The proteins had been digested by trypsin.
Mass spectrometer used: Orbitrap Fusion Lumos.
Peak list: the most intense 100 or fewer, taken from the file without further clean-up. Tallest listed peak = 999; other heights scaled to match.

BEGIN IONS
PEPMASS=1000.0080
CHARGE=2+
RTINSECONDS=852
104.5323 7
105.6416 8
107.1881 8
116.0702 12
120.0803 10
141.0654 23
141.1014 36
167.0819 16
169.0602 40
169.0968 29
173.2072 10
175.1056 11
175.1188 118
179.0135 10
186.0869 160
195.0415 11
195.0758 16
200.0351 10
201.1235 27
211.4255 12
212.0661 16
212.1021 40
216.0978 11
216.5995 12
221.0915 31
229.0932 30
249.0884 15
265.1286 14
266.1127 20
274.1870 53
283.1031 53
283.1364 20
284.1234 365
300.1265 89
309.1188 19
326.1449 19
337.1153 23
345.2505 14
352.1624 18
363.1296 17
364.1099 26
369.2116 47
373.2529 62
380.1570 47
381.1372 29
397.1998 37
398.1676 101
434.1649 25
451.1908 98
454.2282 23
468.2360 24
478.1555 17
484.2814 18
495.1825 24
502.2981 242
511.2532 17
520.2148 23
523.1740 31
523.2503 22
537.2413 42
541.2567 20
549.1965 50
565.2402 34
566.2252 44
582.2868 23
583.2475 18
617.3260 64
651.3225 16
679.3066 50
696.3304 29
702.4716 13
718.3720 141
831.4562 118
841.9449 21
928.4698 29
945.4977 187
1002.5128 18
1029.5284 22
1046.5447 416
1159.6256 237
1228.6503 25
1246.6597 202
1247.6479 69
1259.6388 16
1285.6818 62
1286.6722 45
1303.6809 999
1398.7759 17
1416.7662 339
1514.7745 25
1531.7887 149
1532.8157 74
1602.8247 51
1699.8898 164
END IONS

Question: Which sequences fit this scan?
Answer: ANNPADLGSLTNLTDEVVR 99%

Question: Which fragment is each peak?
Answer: [(175.1188, "y1"), (274.1870, "y2"), (373.2529, "y3"), (502.2981, "y4"), (617.3260, "y5"), (718.3720, "y6"), (831.4562, "y7"), (945.4977, "y8"), (1046.5447, "y9"), (1159.6256, "y10"), (1246.6597, "y11"), (1303.6809, "y12"), (1416.7662, "y13"), (1531.7887, "y14"), (1602.8247, "y15"), (1699.8898, "y16"), (186.0869, "b2"), (300.1265, "b3"), (583.2475, "b6"), (696.3304, "b7"), (928.4698, "y8-NH3"), (1029.5284, "y9-NH3"), (1228.6503, "y11-H2O"), (1285.6818, "y12-H2O"), (1514.7745, "y14-NH3"), (169.0602, "b2-NH3"), (283.1031, "b3-NH3"), (380.1570, "b4-NH3"), (451.1908, "b5-NH3"), (565.2402, "b6-H2O"), (566.2252, "b6-NH3"), (679.3066, "b7-NH3"), (141.1014, "int PA-CO"), (169.0968, "int PA"), (201.1235, "int SL"), (212.1021, "int NP"), (216.0978, "int TN"), (229.0932, "int NN"), (284.1234, "int PAD"), (326.1449, "int NNP"), (398.1676, "int NPAD"), (454.2282, "int PADLG"), (541.2567, "int PADLGS")]

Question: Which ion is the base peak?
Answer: At m/z 1303.6809 the ion is y12, which denotes the last 12 residues (GSLTNLTDEVVR), charge 1+.